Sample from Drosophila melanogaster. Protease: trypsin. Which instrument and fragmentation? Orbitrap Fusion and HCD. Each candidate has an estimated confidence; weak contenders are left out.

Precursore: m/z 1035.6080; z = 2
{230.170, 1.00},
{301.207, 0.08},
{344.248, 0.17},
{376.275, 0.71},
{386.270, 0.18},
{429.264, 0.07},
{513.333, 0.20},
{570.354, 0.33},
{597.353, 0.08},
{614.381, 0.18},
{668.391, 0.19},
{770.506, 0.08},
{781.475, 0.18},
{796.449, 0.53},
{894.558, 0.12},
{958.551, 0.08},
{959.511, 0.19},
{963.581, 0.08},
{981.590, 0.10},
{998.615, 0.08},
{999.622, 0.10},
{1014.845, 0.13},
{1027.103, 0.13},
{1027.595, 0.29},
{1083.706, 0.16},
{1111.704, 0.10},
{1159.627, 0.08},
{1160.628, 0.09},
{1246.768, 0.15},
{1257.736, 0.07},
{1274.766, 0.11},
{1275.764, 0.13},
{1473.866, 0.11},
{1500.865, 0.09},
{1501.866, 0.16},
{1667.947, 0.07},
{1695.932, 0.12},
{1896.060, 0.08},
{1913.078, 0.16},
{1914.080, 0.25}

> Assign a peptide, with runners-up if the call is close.
[TMT6plex]-RVEAILSIYPEGHK[TMT6plex] (confident, 99%)

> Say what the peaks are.
230.17,intact tag
376.28,y(1)
386.27,b(1)
513.33,y(2)
570.35,y(3)
597.35,b(3)-NH3
614.38,b(3)
668.39,b(4)-NH3
781.48,b(5)-NH3
796.45,y(5)
894.56,b(6)-NH3
959.51,y(6)
981.59,b(7)-NH3
998.62,b(7)
999.62,b(7) isotope
1083.71,a(8)
1111.70,b(8)
1159.63,y(8)
1160.63,y(8) isotope
1246.77,a(9)
1257.74,b(9)-NH3
1274.77,b(9)
1275.76,b(9) isotope
1500.87,b(11)
1501.87,b(11) isotope

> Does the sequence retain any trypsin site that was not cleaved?
1, on the C-terminal side of R1.

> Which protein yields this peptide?
GH08937p (ND-24, Q7JYN2), residues 82 to 95.

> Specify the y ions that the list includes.
y1, y2, y3, y5, y6 and y8.

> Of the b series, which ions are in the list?
b1, b3, b7, b8, b9 and b11.